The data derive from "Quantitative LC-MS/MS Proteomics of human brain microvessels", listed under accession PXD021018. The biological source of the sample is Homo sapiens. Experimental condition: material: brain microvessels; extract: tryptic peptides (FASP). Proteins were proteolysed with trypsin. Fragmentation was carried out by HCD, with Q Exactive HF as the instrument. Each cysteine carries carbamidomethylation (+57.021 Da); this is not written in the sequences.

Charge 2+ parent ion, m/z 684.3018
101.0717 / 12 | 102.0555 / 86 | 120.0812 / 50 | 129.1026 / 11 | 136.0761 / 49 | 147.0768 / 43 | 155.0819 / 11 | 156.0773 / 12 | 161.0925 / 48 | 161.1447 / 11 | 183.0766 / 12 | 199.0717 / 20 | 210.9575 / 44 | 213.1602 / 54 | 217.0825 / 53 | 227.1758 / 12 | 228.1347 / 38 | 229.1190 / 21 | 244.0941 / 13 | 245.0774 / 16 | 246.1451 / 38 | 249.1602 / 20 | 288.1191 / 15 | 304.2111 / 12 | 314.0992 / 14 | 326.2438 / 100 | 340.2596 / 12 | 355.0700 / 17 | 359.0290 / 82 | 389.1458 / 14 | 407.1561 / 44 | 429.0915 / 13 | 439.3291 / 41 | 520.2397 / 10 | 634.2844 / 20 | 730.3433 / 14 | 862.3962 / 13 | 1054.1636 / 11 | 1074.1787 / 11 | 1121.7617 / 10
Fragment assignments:
immonium E	102.0555
immonium Y	136.0761
y2	161.0925
b3	407.1561
b5	634.2844
internal-SEA	288.1191
b6-NH3	730.3433
b3-H2O	389.1458
b7	862.3962
b2	244.0941
a1	101.0717
b4	520.2397
Top hit: QDYINLDESEAA
Confidence: 99%
Modified residues: none
Chemical formula: C57H86N14O25
Precursor error: +0.1 ppm
Intensity explained: 30%
Protein: Myeloid leukemia factor 2 (MLF2, Q15773)
Residues: 179-190
Organism: Homo sapiens
Termini: one end was not made by the enzyme
Residues whose order the peaks leave open: Q1-D2, L6-D7, E8-E10